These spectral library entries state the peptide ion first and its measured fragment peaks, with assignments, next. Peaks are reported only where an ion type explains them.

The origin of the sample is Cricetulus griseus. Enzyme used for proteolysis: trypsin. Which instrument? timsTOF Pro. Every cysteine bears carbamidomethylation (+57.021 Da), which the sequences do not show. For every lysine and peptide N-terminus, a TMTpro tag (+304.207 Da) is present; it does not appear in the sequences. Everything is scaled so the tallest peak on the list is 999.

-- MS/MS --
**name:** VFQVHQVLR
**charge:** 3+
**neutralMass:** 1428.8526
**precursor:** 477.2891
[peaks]
110.0720, int 999 "immonium H"
120.0820, int 857 "immonium F"
271.1780, int 17 "y2-NH3"
305.2160, int 85 "whole tag"
365.1920, int 138 "int QVH"
376.2850, int 68 "a1"
387.2690, int 41 "y3"
404.2810, int 156 "b1"
498.3040, int 40 "y4-NH3"
515.3310, int 107 "y4"
523.3540, int 15 "a2"
551.3510, int 77 "b2"
635.3630, int 30 "y5-NH3"
652.3850, int 57 "y5"
679.4080, int 101 "b3"
751.4540, int 54 "y6"
778.4690, int 35 "b4"
879.5150, int 35 "y7"
1026.5850, int 18 "y8"
Conf.: almost certain

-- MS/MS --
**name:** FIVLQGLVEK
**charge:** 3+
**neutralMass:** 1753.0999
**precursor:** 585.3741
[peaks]
305.2110, int 67 "whole tag"
424.2880, int 39 "a1"
451.3160, int 149 "y1"
452.2820, int 420 "b1"
537.3650, int 56 "a2"
562.3450, int 122 "y2-H2O"
565.3630, int 670 "b2"
580.3610, int 437 "y2"
636.4330, int 92 "a3"
664.4320, int 999 "b3"
679.4310, int 181 "y3"
777.5160, int 280 "b4"
849.5400, int 34 "y5"
905.5740, int 92 "b5"
962.6010, int 77 "b6"
Conf.: almost certain

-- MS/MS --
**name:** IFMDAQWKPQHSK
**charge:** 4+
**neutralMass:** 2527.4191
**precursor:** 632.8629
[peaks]
110.0720, int 529 "immonium H"
120.0800, int 731 "immonium F"
159.0920, int 999 "immonium W"
305.2140, int 266 "whole tag"
390.3000, int 90 "a1"
418.2970, int 338 "b1"
451.3180, int 76 "y1"
538.3500, int 292 "y2"
565.3630, int 400 "b2"
675.4070, int 230 "y3"
696.4020, int 136 "b3"
786.4380, int 70 "y4-NH3"
811.4320, int 523 "b4"
882.4690, int 209 "b5"
900.5190, int 194 "y5"
1010.5300, int 109 "b6"
1628.9050, int 39 "b8"
Conf.: almost certain